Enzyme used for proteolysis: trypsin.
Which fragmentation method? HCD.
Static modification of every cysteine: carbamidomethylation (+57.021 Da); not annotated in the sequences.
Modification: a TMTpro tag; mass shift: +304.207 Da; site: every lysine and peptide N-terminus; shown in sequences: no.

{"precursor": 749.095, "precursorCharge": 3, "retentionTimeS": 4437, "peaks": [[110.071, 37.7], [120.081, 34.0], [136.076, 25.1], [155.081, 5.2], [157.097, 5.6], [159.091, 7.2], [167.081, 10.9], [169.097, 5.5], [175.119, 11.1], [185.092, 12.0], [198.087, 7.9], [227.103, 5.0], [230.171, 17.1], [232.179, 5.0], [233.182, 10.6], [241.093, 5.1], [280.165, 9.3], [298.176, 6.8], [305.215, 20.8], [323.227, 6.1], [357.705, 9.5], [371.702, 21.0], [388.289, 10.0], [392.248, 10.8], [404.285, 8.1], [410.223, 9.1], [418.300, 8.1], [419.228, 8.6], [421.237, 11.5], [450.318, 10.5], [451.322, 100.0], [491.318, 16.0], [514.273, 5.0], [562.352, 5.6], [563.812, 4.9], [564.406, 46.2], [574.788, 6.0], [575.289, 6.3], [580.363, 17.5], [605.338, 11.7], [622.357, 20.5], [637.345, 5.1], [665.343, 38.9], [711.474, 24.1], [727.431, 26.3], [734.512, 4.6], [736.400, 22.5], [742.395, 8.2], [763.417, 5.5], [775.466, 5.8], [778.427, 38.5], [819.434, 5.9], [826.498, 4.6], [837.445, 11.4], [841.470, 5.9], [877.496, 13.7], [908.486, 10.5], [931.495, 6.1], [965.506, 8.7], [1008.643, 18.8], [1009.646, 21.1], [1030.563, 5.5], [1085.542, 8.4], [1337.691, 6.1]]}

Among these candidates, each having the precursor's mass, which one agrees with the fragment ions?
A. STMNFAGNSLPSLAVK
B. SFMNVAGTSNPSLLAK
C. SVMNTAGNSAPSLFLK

SVMNTAGNSAPSLFLK, listed as C. b and y ions matched: 3 for A, 2 for B and 11 for C.

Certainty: fairly confident
What each peak is:
m/z 451.322: y1
m/z 564.406: y2
m/z 711.474: y3
m/z 1008.643: y6
m/z 392.248: b1
m/z 491.318: b2
m/z 622.357: b3
m/z 736.400: b4
m/z 837.445: b5
m/z 908.486: b6
m/z 965.506: b7
m/z 819.434: b5-H2O
m/z 280.165: int PSL-H2O
m/z 298.176: int PSL
m/z 120.081: Imm-F
m/z 305.215: cleaved tag
m/z 1009.646: y6 isotope